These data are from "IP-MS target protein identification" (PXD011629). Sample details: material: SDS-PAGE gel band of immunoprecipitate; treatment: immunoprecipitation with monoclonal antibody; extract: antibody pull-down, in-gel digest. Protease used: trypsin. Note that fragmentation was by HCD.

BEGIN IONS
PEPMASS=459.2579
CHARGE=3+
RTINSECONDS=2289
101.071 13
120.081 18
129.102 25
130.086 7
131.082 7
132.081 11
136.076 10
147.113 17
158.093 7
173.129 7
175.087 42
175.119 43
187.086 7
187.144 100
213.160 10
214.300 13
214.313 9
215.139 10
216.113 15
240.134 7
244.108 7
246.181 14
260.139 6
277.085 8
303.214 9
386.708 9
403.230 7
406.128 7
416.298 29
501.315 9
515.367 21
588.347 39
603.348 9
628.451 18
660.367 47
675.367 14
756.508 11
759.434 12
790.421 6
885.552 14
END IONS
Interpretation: TIM[Oxidation]EEQLVLKR
Probability correct: 99%
Chemical formula: C59H106N16O19S | Theoretical neutral mass: 1374.7541 Da | Mass error: -1.6 ppm | Taxon: Homo sapiens
Fragment annotation:
101.071 → imm(Q)
158.093 → y1-NH3
175.119 → y1
187.144 → a2
215.139 → b2
303.214 → y2
406.128 → internal-M[Oxidation]EE
416.298 → y3
515.367 → y4
628.451 → y5
756.508 → y6
885.552 → y7